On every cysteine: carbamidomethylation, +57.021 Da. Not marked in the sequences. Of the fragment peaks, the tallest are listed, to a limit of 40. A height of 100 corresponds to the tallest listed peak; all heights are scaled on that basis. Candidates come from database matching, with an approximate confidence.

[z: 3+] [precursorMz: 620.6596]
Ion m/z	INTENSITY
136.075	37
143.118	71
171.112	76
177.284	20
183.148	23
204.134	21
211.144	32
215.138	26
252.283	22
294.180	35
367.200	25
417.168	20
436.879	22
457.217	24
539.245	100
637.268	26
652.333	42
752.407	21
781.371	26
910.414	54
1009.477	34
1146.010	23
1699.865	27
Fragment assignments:
ion	m/z
immonium Y	136.075
a2	143.118
b2	171.112
internal PL-CO	183.148
y2	204.134
internal PL	211.144
y3	367.200
y5	539.245
y6	652.333
b7	752.407
y7	781.371
y8	910.414
y9	1009.477
Plausible peptides: {"AVELEPLVVEELGDYGK": "99%"}
Modified residues: none | Elemental formula: C84H134N18O29 | Error: +0.3 ppm | Bond coverage: 9 of 16 | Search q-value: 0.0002 | Species: Flavobacterium johnsoniae

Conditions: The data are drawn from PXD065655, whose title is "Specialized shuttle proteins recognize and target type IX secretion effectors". Derived from Flavobacterium johnsoniae. Experimental condition: strain: CJ1827 (streptomycin-resistant derivative of ATCC 17061); material: cell lysate; medium: Casitone Yeast Extract (CYE); extract: anti-GFP co-immunoprecipitation after DSSO cross-linking. Proteolysis was carried out with trypsin. Instrument for these spectra: Q Exactive Plus. Note that fragments of known charge are reported as if singly charged.